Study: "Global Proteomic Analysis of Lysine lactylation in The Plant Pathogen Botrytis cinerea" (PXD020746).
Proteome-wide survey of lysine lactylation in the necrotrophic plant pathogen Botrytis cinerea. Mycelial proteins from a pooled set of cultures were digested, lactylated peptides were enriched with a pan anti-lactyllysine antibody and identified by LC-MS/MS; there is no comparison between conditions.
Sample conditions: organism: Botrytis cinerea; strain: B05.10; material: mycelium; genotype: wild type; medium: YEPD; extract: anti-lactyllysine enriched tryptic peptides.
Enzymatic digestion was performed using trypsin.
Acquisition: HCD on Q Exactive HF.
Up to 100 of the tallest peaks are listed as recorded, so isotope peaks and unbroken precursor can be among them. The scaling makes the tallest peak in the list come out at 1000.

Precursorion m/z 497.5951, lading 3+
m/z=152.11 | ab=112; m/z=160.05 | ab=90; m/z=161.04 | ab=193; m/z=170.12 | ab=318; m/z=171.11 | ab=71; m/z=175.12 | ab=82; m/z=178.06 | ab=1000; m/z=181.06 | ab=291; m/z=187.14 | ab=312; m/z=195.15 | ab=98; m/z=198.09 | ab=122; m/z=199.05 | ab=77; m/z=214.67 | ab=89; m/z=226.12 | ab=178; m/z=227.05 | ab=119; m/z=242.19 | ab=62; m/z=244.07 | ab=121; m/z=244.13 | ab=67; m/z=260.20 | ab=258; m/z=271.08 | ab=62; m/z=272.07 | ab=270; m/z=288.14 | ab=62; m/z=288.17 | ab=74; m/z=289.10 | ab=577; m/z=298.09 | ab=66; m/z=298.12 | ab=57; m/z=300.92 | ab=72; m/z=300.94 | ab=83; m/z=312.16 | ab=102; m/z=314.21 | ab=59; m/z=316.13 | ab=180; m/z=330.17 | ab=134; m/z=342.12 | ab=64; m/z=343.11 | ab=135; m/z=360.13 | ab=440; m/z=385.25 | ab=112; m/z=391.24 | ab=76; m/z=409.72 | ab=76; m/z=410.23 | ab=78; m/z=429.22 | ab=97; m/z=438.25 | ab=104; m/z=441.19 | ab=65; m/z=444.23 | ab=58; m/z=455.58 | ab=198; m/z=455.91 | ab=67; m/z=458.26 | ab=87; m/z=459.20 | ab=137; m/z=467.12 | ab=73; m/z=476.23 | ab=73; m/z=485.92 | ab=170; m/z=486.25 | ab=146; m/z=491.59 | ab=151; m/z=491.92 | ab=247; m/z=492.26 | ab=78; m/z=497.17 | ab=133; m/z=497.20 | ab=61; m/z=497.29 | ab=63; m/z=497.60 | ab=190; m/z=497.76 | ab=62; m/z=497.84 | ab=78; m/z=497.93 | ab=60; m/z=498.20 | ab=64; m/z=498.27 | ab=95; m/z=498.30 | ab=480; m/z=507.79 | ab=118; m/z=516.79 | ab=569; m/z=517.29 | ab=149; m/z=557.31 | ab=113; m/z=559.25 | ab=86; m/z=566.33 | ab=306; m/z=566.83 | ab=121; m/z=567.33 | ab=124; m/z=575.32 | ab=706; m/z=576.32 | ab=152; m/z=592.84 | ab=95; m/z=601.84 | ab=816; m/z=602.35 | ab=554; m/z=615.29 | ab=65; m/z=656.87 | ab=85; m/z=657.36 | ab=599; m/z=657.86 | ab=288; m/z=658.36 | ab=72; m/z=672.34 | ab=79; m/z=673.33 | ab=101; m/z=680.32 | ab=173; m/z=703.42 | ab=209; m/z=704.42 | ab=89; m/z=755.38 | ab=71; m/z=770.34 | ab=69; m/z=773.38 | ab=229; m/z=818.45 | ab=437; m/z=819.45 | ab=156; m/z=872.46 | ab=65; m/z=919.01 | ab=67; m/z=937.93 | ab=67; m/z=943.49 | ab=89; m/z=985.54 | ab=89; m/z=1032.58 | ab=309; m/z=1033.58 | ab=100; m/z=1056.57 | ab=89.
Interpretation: C(cam)QAVK(hib)DKPSMIK
Confidence: 90%
Modifications: carbamidomethylation on C1 and hydroxyisobutyrylation on K5; Molecular formula: C63H111N17O20S2; Matched intensity: 60%; Bond coverage: 8 of 11; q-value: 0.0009
Annotation:
- 171.11: int(AV)
- 242.19: y2-H2O
- 244.13: int(DK)
- 260.20: y2
- 271.08: b2-H2O
- 272.07: b2-NH3
- 288.17: y5++
- 289.10: b2
- 298.12: int(PSM-H2O)
- 314.21: int(VK(hib))
- 316.13: int(PSM)
- 330.17: int(K(hib)D)
- 342.12: b3-H2O
- 343.11: b3-NH3
- 360.13: b3
- 385.25: int(AVK(hib))
- 391.24: y3
- 409.72: y7++
- 441.19: b4-H2O
- 444.23: int(KPSM)
- 458.26: int(K(hib)DK)
- 459.20: b4
- 491.59: parent-H2O+++
- 491.92: parent-NH3+++
- 492.26: parent-NH3+++ M+1
- 497.60: parent+++
- 497.93: parent+++ M+1
- 498.27: parent+++ M+2
- 507.79: y8-H2O++
- 516.79: y8++
- 517.29: y8++ M+1
- 557.31: y5-H2O
- 566.33: y9++
- 566.83: y9++ M+1
- 567.33: y9++ M+2
- 575.32: y5
- 576.32: y5 M+1
- 592.84: y10-H2O++
- 601.84: y10++
- 602.35: y10++ M+1
- 656.87: y11-H2O++
- 657.36: y11-NH3++
- 657.86: y11-NH3++ M+1
- 658.36: y11-NH3++ M+2
- 673.33: b5
- 703.42: y6
- 704.42: y6 M+1
- 818.45: y7
- 819.45: y7 M+1
- 1032.58: y8
- 1033.58: y8 M+1